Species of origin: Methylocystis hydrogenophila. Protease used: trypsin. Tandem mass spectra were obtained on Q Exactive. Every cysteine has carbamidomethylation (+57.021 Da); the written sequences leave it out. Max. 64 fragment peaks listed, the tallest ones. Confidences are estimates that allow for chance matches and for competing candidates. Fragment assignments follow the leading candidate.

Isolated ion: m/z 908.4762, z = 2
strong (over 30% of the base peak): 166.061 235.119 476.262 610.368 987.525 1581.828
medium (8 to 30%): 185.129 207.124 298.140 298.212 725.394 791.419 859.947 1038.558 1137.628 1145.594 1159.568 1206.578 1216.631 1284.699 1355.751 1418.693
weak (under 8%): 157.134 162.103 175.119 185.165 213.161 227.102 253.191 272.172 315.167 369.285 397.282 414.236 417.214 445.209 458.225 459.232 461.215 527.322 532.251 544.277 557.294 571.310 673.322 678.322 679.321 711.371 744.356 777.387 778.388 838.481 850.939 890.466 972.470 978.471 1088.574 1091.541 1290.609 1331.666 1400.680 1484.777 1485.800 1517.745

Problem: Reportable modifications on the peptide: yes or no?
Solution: Nope.

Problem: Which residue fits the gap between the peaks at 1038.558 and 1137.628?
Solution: Measured gap 99.070 versus residue mass 99.068: a match to valine (V).

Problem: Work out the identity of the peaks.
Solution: 157.134 (internal AL-CO); 175.119 (y1); 185.129 (internal AL); 207.124 (a2); 227.102 (internal PE); 235.119 (b2); 272.172 (y2); 298.140 (internal PEA); 445.209 (internal PEAF); 461.215 (b4); 532.251 (b5); 544.277 (internal PEAFV); 610.368 (y5); 673.322 (internal PEAFVE); 679.321 (b6); 725.394 (y6); 778.388 (b7); 791.419 (y14 2+); 838.481 (y7); 850.939 (y15-H2O 2+); 859.947 (y15 2+); 978.471 (b9); 1038.558 (y9); 1137.628 (y10); 1206.578 (b11); 1284.699 (y11); 1484.777 (y13); 1581.828 (y14)

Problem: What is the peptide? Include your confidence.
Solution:
  PHPEAFVEALDPLQPR	99%

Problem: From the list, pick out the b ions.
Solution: b2, b4, b5, b6, b7, b9 and b11.